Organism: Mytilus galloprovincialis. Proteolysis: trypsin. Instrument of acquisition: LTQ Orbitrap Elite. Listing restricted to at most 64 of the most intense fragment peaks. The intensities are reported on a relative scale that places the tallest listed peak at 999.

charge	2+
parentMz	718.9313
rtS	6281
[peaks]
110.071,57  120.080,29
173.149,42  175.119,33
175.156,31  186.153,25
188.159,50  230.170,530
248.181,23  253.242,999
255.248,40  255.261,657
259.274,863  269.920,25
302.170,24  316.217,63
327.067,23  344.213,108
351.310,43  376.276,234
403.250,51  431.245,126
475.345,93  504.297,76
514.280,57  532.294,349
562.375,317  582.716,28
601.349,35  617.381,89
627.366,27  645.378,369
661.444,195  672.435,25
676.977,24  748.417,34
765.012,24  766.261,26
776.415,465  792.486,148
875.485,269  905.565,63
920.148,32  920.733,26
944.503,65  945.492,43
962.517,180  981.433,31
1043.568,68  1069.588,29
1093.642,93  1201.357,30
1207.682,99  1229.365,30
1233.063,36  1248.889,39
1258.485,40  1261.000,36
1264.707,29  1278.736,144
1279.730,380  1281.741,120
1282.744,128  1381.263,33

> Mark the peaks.
cleaved tag at 230.170 | int. STI at 302.170 | a1 at 316.217 | b1 at 344.213 | y1 at 376.276 | a2 at 403.250 | b2 at 431.245 | y2 at 475.345 | a3 at 504.297 | b3-H2O at 514.280 | b3 at 532.294 | y3 at 562.375 | a4 at 617.381 | b4-H2O at 627.366 | b4 at 645.378 | y4 at 661.444 | a5 at 748.417 | b5 at 776.415 | y5 at 792.486 | b6 at 875.485 | y6 at 905.565 | b7-H2O at 944.503 | b7-NH3 at 945.492 | b7 at 962.517 | b8-H2O at 1043.568 | y8 at 1093.642

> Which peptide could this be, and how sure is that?
[TMT6plex]-NSTIMVSVK[TMT6plex] (99%)

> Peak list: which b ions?
b1, b2, b3, b4, b5, b6 and b7.